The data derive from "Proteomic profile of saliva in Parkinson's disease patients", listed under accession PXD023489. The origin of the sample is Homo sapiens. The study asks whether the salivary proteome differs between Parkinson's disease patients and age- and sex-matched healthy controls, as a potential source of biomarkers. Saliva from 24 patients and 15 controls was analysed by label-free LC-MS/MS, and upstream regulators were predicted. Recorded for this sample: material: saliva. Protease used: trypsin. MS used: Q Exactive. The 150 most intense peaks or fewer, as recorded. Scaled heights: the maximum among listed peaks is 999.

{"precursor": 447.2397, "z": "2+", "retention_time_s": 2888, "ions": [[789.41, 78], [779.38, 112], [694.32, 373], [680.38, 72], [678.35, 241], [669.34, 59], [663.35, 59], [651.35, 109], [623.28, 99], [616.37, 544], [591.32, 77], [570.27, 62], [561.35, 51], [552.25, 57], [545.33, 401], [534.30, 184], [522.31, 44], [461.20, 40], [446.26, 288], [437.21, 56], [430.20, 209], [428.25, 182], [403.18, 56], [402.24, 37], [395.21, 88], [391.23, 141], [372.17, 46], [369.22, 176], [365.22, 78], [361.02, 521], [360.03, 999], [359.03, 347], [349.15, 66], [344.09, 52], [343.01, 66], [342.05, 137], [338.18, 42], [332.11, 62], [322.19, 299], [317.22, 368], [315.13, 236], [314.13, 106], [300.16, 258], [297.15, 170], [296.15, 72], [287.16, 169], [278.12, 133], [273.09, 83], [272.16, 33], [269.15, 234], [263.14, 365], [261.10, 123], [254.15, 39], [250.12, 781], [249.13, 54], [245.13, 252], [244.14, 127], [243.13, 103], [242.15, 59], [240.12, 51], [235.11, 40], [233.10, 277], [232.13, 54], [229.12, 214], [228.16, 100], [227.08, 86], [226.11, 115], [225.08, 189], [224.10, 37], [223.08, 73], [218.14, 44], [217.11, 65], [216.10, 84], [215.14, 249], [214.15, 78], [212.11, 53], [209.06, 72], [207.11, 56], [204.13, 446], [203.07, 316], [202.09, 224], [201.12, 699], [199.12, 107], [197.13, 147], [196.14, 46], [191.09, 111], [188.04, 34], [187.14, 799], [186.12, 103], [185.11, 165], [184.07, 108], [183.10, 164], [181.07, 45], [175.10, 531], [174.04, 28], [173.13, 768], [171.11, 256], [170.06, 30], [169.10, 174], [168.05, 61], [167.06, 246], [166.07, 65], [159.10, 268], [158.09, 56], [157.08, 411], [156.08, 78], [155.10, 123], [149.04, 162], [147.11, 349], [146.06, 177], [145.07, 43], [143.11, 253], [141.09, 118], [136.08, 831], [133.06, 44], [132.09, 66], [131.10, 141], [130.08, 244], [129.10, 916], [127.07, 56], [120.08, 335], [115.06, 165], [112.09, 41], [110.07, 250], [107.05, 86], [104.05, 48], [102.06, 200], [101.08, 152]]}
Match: no reliable match